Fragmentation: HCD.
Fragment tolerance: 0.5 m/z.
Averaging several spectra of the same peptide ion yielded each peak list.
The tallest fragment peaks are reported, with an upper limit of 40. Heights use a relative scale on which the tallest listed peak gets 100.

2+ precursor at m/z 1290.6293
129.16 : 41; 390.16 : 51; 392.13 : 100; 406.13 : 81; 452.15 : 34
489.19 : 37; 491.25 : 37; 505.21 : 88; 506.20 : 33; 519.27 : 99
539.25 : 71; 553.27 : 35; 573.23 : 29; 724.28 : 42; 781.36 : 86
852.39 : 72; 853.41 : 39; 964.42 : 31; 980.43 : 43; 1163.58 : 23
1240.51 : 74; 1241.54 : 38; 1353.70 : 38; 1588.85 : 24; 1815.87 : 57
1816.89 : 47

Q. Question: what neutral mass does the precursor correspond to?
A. The expression (m/z − 1.00728) × 2 evaluates to 2579.244 Da.

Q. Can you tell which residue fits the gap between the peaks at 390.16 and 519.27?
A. Observed 129.11, residue mass 129.04, matched to glutamate (E).

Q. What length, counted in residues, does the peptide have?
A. Number of residues: 23.

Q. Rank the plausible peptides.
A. ILYEVFPMSFLMEQAGGQSFTGK (confidence 0.99)

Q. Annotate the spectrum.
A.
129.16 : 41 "y1-H2O"; 390.16 : 51 "b3"; 392.13 : 100 "?"; 406.13 : 81 "?"; 452.15 : 34 "y4"
489.19 : 37 "?"; 491.25 : 37 "a4"; 505.21 : 88 "?"; 506.20 : 33 "?"; 519.27 : 99 "b4"
539.25 : 71 "y5"; 553.27 : 35 "?"; 573.23 : 29 "?"; 724.28 : 42 "y7"; 781.36 : 86 "y8"
852.39 : 72 "y9"; 853.41 : 39 "y9 iso1"; 964.42 : 31 "?"; 980.43 : 43 "y10"; 1163.58 : 23 "?"
1240.51 : 74 "y12"; 1241.54 : 38 "y12 iso1"; 1353.70 : 38 "y13"; 1588.85 : 24 "?"; 1815.87 : 57 "y17"
1816.89 : 47 "y17 iso1"

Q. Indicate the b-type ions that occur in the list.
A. b3 and b4.

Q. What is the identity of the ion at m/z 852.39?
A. Identity of m/z 852.39: y9 - the last 9 residues (AGGQSFTGK), charge 1+.